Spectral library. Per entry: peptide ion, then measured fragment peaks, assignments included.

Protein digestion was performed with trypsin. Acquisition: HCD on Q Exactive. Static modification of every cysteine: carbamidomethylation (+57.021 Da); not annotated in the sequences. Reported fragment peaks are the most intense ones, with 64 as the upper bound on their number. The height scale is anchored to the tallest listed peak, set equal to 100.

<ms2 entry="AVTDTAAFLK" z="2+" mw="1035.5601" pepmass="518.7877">
<mz>72.081 74.061 84.045 84.081 86.097 91.058 101.071 102.056 110.072 120.081 129.066 129.102 130.086 136.076 143.118 147.113 149.045 167.055 171.076 171.113 173.092 173.128 175.119 189.087 201.123 217.082 219.113 223.063 223.108 225.087 226.118 233.164 239.095 244.128 260.197 270.108 281.051 288.119 290.149 299.062 300.118 318.131 344.976 359.028 359.156 371.155 389.166 391.199 407.265 415.036 442.193 460.204 478.300 488.218 506.223 549.340 589.259 607.271 650.387 698.382 765.414 848.443 866.460 876.445</mz>
<i>61.5 9.3 2.7 7.5 22.8 3.3 1.9 2.0 3.1 9.9 1.7 10.8 5.4 6.2 100.0 12.5 5.3 7.1 3.5 26.1 2.8 2.1 3.2 4.9 2.7 8.0 2.9 1.6 1.9 3.2 2.2 2.9 1.7 7.1 10.8 2.4 2.0 3.5 3.2 23.9 3.6 4.2 6.0 3.3 4.8 3.8 3.4 3.9 10.3 2.3 5.9 8.2 7.7 1.8 2.3 5.6 5.2 4.5 12.0 2.9 6.9 1.7 15.0 2.2</i>
<ann>"imm V" "imm T" "" "imm K-NH3" "imm L/I" "" "" "" "" "imm F" "" "y(1)-H2O" "y(1)-NH3" "" "a(2)" "y(1)" "" "" "" "b(2)" "int. TA" "int. VT-CO" "" "int. TD-CO" "int. VT" "int. TD" "int. AF" "" "" "" "int. TAA-H2O" "" "" "int. TAA" "y(2)" "int. DTA-H2O" "" "int. DTA" "int. AAF" "" "int. TDT-H2O" "int. TDT" "" "" "int. DTAA" "" "int. TDTA" "int. TAAF" "y(3)" "" "" "" "y(4)" "" "" "y(5)" "" "" "y(6)" "" "y(7)" "y(8)-H2O" "y(8)" ""</ann>
</ms2>
Conf.: secure

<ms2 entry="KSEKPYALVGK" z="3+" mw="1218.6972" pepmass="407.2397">
<mz>85.065 85.085 86.097 101.108 109.232 110.071 112.087 115.087 120.081 127.087 129.102 130.086 136.076 147.113 168.161 171.076 173.127 175.119 185.128 185.480 185.739 186.124 187.107 189.086 204.134 228.039 233.128 240.133 252.515 261.124 279.640 285.195 290.109 303.173 303.203 318.176 332.160 344.687 345.178 374.224 380.203 388.721 395.396 409.513 416.287 417.254 436.748 445.247 456.237 459.254 462.233 473.272 487.322 544.309 546.305 573.335 650.383 747.436 748.451 787.387 875.530</mz>
<i>5.2 6.1 32.7 3.7 2.3 8.5 2.9 4.8 4.4 2.5 100.0 18.3 13.9 13.7 2.2 2.9 4.2 6.1 4.7 2.1 2.2 8.4 2.5 5.2 32.1 2.1 4.6 8.5 2.0 2.7 2.2 3.3 2.7 2.2 13.4 4.4 12.2 4.0 2.8 2.7 4.3 3.0 2.4 2.1 5.2 2.2 3.5 10.0 2.5 3.2 4.0 2.4 7.0 3.0 4.1 2.8 3.6 16.4 4.6 2.6 2.8</i>
<ann>"" "" "imm L/I" "a(1)" "" "" "" "" "" "" "y(1)-H2O" "y(1)-NH3" "imm Y" "y(1)" "" "" "" "" "int. AL" "" "" "y(2)-H2O" "y(2)-NH3" "" "y(2)" "" "int. PY-CO" "" "" "int. PY" "" "" "" "" "y(3)" "" "int. PYA" "" "b(3)" "y(7) 2+" "" "" "" "" "y(4)" "" "" "int. PYAL" "b(4)-NH3" "b(8) 2+" "" "b(4)" "y(5)" "int. PYALV" "y(10) 2+" "" "y(6)" "y(7)" "" "b(7)-NH3" "y(8)"</ann>
</ms2>
Conf.: secure

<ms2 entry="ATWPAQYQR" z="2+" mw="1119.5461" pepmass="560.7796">
<mz>84.045 84.081 86.097 86.102 87.056 97.869 100.076 101.071 102.055 110.071 120.081 124.238 129.066 129.102 130.065 130.086 132.081 136.075 141.102 145.097 147.076 147.113 158.092 159.091 169.097 170.060 173.128 175.118 183.149 185.165 187.086 191.550 201.124 217.081 244.058 286.148 297.154 381.696 466.237 497.390 514.293 594.294 665.338 688.324 745.352 762.261 762.389 774.358 873.501 948.462</mz>
<i>11.0 20.6 55.2 7.4 6.5 4.2 4.4 11.3 8.5 15.6 10.1 3.4 5.6 30.6 6.2 9.2 5.6 25.3 4.6 4.4 4.6 7.5 5.6 100.0 7.8 22.1 9.2 20.0 5.7 5.8 4.8 3.9 6.9 4.1 4.0 4.6 7.7 10.2 6.4 3.7 4.9 7.0 20.0 4.4 4.4 5.4 69.2 5.1 4.3 6.7</i>
<ann>"imm Q-NH3" "" "" "" "" "" "" "imm Q" "" "" "" "" "" "" "" "" "" "imm Y" "int. PA-CO" "a(2)" "" "" "y(1)-NH3" "imm W" "int. PA" "" "" "y(1)" "" "" "" "" "" "" "" "y(2)-NH3" "int. PAQ" "y(6) 2+" "y(3)" "" "" "y(4)" "y(5)" "" "y(6)-NH3" "" "y(6)" "" "" "y(7)"</ann>
</ms2>
Conf.: secure

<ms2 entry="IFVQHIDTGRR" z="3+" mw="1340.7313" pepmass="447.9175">
<mz>97.418 101.071 102.055 110.072 112.087 116.071 120.081 129.102 130.065 130.086 136.076 147.113 149.023 155.081 158.092 159.092 170.061 173.128 174.054 175.119 201.123 219.149 221.104 223.155 233.165 240.134 245.148 248.114 249.097 251.151 261.159 264.666 319.172 333.189 360.031 361.028 362.025 365.193 366.177 419.220 427.732 430.201 431.191 432.256 472.261 474.244 482.757 483.247 489.286 491.760 528.326 532.284 541.296 546.344 581.294 587.288 604.320 606.317 614.832 629.380 636.340 680.350 699.380 700.373</mz>
<i>5.9 15.3 11.3 43.8 10.9 7.0 100.0 62.3 7.1 8.3 24.0 11.4 9.1 6.4 10.9 8.4 6.0 12.5 5.7 81.5 8.1 11.5 7.2 6.2 39.0 10.1 15.8 5.4 11.4 8.6 17.8 5.3 10.5 6.8 5.9 13.8 26.1 10.4 10.7 7.3 23.4 8.4 11.8 5.7 9.6 9.9 5.6 20.0 36.2 8.6 6.8 9.0 35.2 8.5 5.3 9.9 8.5 5.5 31.6 8.5 6.5 5.3 5.9 11.8</i>
<ann>"" "imm Q" "" "imm H" "imm R-NH3" "" "imm F" "" "" "" "" "" "" "" "y(1)-NH3" "" "" "" "" "y(1)" "" "" "" "int. HI-CO" "a(2)" "" "y(4) 2+" "" "" "int. HI" "b(2)" "" "" "" "" "" "" "int. VQH" "int. HID" "y(7)-NH3 2+" "y(7) 2+" "int. DTGR" "" "" "y(4)-NH3" "" "y(8)-H2O 2+" "y(8)-NH3 2+" "y(4)" "y(8) 2+" "" "y(9)-H2O 2+" "y(9) 2+" "" "" "y(5)-NH3" "y(5)" "y(10)-NH3 2+" "y(10) 2+" "" "" "" "y(6)-H2O" "y(6)-NH3"</ann>
</ms2>
Conf.: secure